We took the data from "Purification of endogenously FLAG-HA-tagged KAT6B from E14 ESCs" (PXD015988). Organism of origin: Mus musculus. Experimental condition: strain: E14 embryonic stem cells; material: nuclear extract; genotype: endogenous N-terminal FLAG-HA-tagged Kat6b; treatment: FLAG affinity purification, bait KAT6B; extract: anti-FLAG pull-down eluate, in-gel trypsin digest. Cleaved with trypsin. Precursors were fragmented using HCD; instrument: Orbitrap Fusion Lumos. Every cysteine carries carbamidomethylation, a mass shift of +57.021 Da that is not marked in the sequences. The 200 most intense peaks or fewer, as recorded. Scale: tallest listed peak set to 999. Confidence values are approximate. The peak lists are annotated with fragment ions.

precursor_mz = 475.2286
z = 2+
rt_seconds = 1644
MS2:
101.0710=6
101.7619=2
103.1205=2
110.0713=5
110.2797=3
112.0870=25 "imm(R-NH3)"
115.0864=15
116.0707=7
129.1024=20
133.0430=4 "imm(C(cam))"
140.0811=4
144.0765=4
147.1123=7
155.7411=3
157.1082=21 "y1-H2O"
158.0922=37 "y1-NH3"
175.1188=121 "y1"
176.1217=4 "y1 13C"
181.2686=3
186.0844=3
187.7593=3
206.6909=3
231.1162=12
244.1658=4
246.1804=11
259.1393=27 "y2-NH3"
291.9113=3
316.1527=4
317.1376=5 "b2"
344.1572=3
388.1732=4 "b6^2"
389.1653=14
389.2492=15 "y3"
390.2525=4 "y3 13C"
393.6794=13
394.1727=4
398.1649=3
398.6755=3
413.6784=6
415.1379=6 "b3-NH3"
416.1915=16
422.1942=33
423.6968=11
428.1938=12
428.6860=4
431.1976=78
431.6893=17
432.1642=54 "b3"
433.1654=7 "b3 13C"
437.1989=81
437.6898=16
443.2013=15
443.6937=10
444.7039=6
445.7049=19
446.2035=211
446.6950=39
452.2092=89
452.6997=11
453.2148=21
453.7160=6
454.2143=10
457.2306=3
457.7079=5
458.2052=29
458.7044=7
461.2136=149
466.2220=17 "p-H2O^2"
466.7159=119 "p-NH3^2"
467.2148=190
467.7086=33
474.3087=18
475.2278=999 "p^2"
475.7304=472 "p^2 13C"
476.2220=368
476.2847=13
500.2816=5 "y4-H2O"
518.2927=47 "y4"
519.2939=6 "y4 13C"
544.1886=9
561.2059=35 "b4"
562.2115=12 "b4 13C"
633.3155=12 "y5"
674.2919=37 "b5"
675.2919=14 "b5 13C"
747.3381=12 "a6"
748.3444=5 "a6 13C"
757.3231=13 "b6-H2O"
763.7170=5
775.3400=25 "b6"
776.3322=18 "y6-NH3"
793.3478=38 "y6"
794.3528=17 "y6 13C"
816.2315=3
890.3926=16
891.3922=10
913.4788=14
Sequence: RCDELTR
Match confidence: almost certain, 99%
Alternatives: none
Monoisotopic mass: 948.4447 Da; Intensity explained: 56%; Bonds covered: 6 of 6; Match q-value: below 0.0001; Protein's organism: Mus musculus; Stretches of unproven order: none